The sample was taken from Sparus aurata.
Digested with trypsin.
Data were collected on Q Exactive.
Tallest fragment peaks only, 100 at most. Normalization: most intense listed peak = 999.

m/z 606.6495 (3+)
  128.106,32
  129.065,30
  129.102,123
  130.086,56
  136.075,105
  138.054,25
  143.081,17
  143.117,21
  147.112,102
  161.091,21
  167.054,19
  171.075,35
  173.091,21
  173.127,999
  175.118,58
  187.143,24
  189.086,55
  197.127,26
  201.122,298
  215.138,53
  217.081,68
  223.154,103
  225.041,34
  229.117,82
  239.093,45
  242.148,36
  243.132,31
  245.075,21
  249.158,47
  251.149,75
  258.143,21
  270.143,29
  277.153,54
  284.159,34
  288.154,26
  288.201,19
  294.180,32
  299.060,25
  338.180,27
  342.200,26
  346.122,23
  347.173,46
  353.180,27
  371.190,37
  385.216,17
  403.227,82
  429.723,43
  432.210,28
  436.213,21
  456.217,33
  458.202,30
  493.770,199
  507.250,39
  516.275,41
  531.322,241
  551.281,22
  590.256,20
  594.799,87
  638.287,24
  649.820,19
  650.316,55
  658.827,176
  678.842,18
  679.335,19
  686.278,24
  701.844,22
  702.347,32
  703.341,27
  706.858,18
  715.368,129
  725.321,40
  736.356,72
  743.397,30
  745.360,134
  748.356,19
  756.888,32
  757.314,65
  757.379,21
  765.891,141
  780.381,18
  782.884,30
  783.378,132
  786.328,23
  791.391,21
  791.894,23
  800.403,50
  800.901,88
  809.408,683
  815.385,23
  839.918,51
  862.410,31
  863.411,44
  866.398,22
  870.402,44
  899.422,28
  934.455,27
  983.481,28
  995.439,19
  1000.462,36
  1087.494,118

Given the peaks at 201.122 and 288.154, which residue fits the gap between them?
That is a gap of 87.032, so it matches serine (S) (residue mass 87.032).

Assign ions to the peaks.
147.112: y1
531.322: y4
743.397: y6
493.770: y8 2+
551.281: y9 2+
594.799: y10 2+
658.827: y11 2+
715.368: y12 2+
765.891: y13 2+
809.408: y14 2+
201.122: b2
288.154: b3
129.102: y1-H2O
130.086: y1-NH3
649.820: y11-H2O 2+
650.316: y11-NH3 2+
706.858: y12-NH3 2+
756.888: y13-H2O 2+
757.379: y13-NH3 2+
800.403: y14-H2O 2+
800.901: y14-NH3 2+
270.143: b3-H2O
371.190: b4-H2O
173.127: a2
161.091: int(ST-CO)
171.075: int(ST-H2O)
187.143: int(TL-CO)
189.086: int(ST)
197.127: int(TL-H2O)
215.138: int(TL)
229.117: int(DL)
242.148: int(LQ)
385.216: int(DLR)
456.217: int(DSRP)

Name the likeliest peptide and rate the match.
SLSTLQSDSRPDLRDK
Estimated confidence: near certain

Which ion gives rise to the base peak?
The ion a2 accounts for m/z 173.127: the first 2 residues (SL), charge 1+, minus CO.